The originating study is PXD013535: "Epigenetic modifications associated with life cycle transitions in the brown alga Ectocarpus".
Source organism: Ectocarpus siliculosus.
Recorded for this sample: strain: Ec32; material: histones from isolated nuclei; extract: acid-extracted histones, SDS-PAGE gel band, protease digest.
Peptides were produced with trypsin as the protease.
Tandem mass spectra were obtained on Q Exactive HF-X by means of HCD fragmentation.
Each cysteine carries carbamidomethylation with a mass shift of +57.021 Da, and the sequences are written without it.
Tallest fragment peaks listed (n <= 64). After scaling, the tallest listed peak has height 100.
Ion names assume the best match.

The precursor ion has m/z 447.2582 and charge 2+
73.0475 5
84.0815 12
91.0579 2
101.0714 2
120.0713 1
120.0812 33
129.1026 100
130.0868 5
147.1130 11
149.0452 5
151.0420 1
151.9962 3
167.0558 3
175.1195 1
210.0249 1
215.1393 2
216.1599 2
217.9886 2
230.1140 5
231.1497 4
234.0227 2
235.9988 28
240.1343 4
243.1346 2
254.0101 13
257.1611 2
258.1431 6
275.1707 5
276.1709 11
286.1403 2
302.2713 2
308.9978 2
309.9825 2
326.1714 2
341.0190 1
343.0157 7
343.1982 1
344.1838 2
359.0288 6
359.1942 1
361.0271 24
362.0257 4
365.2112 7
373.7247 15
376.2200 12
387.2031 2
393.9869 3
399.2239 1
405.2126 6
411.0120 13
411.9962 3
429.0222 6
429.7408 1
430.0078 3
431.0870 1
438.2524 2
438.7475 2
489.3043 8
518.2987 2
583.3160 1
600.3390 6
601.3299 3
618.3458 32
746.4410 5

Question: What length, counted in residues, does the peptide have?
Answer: 7 amino acid residues.

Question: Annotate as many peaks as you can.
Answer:
147.1130  y1
275.1707  y2
376.2200  y3
489.3043  y4
618.3458  y5
746.4410  y6
373.7247  y6 2+
276.1709  b2
405.2126  b3
518.2987  b4
129.1026  y1-H2O
130.0868  y1-NH3
257.1611  y2-H2O
258.1431  y2-NH3
359.1942  y3-NH3
600.3390  y5-H2O
365.2112  y6-NH3 2+
387.2031  b3-H2O
601.3299  b5-H2O
438.2524  p-H2O 2+
438.7475  p-NH3 2+
326.1714  int. EIT-H2O
343.1982  int. ITQ
344.1838  int. EIT
84.0815  Imm-K-NH3
101.0714  Imm-Q
120.0812  Imm-F

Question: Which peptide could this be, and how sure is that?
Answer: FKEITQK
Confidence: 99%
Runners-up: none found

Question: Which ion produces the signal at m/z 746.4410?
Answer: m/z 746.4410, ion y6, the last 6 residues (KEITQK), charge 1+.